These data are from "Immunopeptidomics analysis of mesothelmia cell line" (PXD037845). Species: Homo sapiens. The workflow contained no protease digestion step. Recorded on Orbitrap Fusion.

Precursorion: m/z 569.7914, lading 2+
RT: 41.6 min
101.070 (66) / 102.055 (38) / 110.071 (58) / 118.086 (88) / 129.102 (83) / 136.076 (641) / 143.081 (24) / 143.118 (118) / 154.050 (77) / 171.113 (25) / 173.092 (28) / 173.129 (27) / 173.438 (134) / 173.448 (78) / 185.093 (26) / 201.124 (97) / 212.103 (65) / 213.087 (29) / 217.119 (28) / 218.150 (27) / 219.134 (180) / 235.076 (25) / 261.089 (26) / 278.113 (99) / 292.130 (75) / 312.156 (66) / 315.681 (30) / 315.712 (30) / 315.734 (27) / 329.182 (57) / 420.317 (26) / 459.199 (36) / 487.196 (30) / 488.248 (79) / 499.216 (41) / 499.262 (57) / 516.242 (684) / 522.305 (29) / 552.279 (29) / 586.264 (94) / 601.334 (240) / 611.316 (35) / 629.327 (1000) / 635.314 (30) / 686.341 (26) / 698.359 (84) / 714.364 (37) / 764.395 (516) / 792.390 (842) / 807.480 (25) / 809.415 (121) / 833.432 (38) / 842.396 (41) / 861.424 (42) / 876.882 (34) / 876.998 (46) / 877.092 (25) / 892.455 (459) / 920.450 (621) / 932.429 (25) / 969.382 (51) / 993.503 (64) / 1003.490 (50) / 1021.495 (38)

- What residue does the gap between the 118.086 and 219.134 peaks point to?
  For a gap of 101.048, the match is threonine (T), with residue mass 101.048.

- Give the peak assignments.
  Imm-Q 101.070
Imm-E 102.055
y1 118.086
Imm-Y 136.076
y2-H2O 201.124
y2 219.134
internal-YQ 292.130
y3-H2O 329.182
a4 488.248
b4-NH3 499.216
b4 516.242
a5 601.334
b5-H2O 611.316
b5 629.327
a6 764.395
b6 792.390
a7 892.455
b7 920.450
a8 993.503
b8-H2O 1003.490
b8 1021.495

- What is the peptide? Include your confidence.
  * RETEIYQTV, high, 99%